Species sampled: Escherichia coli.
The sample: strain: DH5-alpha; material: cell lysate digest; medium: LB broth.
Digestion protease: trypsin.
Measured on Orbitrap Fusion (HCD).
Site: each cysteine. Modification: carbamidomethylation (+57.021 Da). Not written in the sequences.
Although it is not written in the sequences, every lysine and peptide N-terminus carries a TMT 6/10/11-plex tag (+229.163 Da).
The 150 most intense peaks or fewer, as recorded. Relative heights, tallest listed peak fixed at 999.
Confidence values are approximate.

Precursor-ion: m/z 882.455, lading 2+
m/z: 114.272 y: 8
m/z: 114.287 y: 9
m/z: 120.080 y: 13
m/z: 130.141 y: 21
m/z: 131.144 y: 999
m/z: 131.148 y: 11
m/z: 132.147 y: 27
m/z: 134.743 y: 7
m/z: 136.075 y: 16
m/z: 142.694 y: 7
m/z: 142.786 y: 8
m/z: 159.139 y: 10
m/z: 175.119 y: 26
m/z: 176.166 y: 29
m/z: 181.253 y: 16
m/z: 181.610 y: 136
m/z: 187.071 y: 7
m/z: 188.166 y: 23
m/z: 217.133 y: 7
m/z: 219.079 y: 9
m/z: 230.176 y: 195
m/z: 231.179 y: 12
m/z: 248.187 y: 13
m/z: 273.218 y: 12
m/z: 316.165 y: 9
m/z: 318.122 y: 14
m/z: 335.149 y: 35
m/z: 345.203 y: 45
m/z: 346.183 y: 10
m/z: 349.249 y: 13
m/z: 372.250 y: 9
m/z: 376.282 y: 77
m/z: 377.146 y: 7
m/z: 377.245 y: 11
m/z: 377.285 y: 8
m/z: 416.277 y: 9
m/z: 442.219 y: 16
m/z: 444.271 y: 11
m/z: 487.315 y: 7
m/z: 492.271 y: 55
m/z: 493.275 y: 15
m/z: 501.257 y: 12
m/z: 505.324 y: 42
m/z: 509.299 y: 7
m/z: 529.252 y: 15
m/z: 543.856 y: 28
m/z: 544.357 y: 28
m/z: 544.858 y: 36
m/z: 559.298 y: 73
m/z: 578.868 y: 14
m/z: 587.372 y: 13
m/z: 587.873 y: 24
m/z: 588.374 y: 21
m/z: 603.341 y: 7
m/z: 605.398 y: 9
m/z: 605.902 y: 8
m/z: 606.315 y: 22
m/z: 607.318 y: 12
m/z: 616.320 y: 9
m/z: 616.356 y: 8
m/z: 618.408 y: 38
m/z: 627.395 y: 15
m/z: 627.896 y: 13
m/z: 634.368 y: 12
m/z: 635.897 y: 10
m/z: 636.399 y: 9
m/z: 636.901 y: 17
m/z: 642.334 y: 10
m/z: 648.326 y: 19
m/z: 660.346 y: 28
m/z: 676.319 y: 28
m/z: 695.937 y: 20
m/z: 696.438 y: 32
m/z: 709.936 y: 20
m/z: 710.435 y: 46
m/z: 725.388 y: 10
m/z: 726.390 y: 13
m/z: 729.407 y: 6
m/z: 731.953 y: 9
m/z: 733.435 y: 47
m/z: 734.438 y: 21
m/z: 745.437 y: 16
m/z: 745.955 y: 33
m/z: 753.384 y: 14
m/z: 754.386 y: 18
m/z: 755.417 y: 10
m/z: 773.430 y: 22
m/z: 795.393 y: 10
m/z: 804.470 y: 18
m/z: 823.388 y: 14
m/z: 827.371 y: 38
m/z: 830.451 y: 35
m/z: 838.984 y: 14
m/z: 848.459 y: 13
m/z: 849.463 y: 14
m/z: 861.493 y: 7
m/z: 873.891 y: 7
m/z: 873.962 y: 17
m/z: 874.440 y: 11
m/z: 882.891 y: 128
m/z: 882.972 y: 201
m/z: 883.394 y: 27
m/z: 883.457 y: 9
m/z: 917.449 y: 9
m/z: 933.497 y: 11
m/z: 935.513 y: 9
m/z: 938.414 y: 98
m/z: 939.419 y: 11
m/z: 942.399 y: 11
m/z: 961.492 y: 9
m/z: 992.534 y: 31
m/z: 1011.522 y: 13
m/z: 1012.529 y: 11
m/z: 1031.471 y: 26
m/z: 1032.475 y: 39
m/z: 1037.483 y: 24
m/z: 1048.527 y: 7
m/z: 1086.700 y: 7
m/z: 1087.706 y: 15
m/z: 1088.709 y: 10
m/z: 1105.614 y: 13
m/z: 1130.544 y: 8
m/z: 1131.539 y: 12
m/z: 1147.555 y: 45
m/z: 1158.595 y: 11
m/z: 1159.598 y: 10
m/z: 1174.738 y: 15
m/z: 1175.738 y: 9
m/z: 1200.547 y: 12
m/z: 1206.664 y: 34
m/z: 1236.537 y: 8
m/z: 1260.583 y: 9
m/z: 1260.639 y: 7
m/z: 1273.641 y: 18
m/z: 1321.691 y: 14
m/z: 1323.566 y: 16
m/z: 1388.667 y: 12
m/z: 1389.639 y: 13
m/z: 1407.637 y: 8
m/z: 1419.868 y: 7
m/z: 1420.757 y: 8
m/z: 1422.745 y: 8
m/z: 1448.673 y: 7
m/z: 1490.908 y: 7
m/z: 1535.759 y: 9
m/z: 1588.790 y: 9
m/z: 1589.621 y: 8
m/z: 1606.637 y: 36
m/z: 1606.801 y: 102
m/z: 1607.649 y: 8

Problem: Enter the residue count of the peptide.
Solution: It contains 10 residues.

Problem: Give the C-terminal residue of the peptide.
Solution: It is lysine (K).

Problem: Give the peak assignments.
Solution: 376.28 y1 +K, 505.32 y2 +E, 634.37 y3 +E, 733.44 y4 +V, 848.46 y5 +D, 1011.52 y6 +Y, 1158.60 y7 +F, 377.25 b1 +F, 492.27 b2 +D, 606.32 b3 +N, 753.38 b4 +F, 1031.47 b6 +YD, 1130.54 b7 +V, 487.32 y2-H2O, 616.36 y3-H2O, 830.45 y5-H2O, 349.25 a1, 725.39 a4, 120.08 imm. F, 136.08 imm. Y, 130.14 reporter ion, 131.14 reporter ion, 131.15 reporter ion, 132.15 reporter ion 13C, 377.29 y1 13C, 493.28 b2 13C, 607.32 b3 13C, 734.44 y4 13C, 849.46 y5 13C, 1012.53 y6 13C, 1159.60 y7 13C

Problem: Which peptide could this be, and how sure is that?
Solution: FDNFYDVEEK
Assignment confidence: confident, 99%

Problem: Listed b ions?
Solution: b1, b2, b3, b4, b6 and b7.

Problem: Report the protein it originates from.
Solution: Aconitate hydratase B (acnB, P36683), residues 126 to 135.

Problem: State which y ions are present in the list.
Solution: y1, y2, y3, y4, y5, y6 and y7.

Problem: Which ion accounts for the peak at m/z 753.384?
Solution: The ion observed at m/z 753.384 is b4. It represents the first 4 residues (FDNF), charge 1+.